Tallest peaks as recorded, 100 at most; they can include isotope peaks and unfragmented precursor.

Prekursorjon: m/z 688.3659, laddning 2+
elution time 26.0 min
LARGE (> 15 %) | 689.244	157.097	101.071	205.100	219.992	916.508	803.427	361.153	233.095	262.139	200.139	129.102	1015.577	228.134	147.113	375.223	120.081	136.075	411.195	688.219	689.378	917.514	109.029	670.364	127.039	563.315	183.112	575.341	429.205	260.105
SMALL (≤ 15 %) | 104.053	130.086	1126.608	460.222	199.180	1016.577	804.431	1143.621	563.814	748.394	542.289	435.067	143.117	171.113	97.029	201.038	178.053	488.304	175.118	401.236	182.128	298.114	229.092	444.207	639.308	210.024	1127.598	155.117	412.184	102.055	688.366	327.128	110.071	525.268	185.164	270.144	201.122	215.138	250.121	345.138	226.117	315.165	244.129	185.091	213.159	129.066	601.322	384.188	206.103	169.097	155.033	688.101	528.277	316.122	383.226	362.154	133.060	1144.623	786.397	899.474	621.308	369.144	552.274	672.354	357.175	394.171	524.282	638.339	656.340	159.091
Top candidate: TMQVINNSLIDK, 0.99
Mods: none; Chemical formula: C58H102N16O20S; Theoretical neutral mass: 1374.7177 Da; Share of listed intensity explained: 44%; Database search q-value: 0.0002; From protein: HECT-type E3 ubiquitin transferase (PF3D7_0826100, Q8IB94); Location: 7716-7727; Taxon: Plasmodium falciparum; Stretches of unproven order: T1-M2
Matched peaks: 147.113 (y_1), 262.139 (y_2), 375.223 (y_3), 488.304 (y_4), 575.341 (y_5), 803.427 (y_7), 916.508 (y_8), 1015.577 (y_9), 233.095 (b_2), 361.153 (b_3), 460.222 (b_4), 129.102 (y_1-H2O), 130.086 (y_1-NH3), 244.129 (y_2-H2O), 672.354 (y_6-NH3), 786.397 (y_7-NH3), 899.474 (y_8-NH3), 1126.608 (y_10-NH3), 563.315 (y_10-H2O++), 205.100 (a_2), 688.366 (p++), 298.114 (int. NNS-H2O), 315.165 (int. NSL), 316.122 (int. NNS), 101.071 (immonium Q), 104.053 (immonium M), 206.103 (a_2 isotope), 362.154 (b_3 isotope), 563.814 (y_10-H2O++ isotope), 804.431 (y_7 isotope), 917.514 (y_8 isotope), 1016.577 (y_9 isotope)

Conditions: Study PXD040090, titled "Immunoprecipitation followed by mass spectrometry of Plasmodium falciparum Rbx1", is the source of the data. Sample species: Plasmodium falciparum 3D7. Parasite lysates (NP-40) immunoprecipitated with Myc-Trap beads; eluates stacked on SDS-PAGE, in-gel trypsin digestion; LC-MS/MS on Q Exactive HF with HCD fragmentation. Conditions of this sample: treatment: Myc-Trap immunoprecipitation; extract: anti-Myc immunoprecipitate eluate. The protease here was trypsin. Run on Q Exactive HF, fragmented with HCD.